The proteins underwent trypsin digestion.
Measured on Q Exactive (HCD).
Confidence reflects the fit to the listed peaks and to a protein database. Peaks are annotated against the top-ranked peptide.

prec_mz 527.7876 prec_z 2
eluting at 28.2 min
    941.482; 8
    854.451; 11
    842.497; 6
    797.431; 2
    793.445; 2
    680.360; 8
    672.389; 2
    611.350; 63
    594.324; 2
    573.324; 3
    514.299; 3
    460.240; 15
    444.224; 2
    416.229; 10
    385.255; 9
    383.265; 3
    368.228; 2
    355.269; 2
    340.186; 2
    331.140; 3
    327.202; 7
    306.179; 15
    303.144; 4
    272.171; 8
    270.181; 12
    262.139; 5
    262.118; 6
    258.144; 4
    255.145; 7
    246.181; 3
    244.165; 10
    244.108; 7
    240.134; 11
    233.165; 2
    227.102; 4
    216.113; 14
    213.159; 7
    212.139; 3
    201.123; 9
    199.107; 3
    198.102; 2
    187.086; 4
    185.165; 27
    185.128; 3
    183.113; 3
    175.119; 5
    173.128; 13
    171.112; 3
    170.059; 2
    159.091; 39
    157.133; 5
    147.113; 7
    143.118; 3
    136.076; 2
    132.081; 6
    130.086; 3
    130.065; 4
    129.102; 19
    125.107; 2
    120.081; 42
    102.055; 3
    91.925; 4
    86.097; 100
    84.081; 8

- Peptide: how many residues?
  The peptide is 9 residues long.

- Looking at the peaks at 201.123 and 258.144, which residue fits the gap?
  Subtraction gives 57.021, which matches the residue mass of glycine (G) (57.021).

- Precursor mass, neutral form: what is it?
  1053.561 Da; that is (m/z − 1.00728) times 2.

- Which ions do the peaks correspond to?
  175.12 (y1+ +R) | 272.17 (y2+ +P) | 385.26 (y3+ +L) | 514.30 (y4+ +E) | 611.35 (y5+ +P) | 306.18 (y5++) | 797.43 (y6+ +W) | 854.45 (y7+ +G) | 941.48 (y8+ +S) | 201.12 (b2+ +LS) | 258.14 (b3+ +G) | 444.22 (b4+ +W) | 255.15 (y2-NH3+) | 368.23 (y3-NH3+) | 594.32 (y5-NH3+) | 183.11 (b2-H2O+) | 240.13 (b3-H2O+) | 173.13 (a2+) | 416.23 (a4+) | 199.11 (internal PE-CO) | 216.11 (internal GW-CO) | 227.10 (internal PE) | 244.11 (internal GW) | 331.14 (internal SGW) | 340.19 (internal PEL) | 86.10 (immonium L/I) | 102.06 (immonium E) | 159.09 (immonium W)

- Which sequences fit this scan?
  - LSGWPELPR (99%)

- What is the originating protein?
  Probable butyrate kinase (buk, B5Y8N2, Coprothermobacter proteolyticus), residues 142 to 150.

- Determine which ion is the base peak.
  The ion observed at m/z 86.097 is immonium L/I. It represents the immonium ion of leucine or isoleucine.